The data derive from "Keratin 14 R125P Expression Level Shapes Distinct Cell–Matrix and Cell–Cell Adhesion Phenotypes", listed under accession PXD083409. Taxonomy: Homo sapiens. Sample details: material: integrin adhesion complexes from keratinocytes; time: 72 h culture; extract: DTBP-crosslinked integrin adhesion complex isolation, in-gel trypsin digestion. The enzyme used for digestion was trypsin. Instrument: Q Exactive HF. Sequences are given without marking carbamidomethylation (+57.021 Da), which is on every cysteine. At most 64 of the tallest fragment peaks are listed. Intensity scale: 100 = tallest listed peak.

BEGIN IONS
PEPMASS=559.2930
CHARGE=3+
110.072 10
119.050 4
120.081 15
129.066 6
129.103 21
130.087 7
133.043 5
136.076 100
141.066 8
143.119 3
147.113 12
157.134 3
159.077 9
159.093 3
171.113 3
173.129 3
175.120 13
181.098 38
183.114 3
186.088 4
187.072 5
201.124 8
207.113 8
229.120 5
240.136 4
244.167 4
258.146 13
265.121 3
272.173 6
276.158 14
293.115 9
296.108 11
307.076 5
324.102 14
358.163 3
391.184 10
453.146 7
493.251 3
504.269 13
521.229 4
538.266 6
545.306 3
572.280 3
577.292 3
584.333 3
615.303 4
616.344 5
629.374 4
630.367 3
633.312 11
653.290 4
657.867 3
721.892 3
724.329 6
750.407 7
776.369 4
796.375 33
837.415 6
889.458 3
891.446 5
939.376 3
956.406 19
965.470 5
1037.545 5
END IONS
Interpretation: not identified
Precursor neutral mass: 1674.857 Da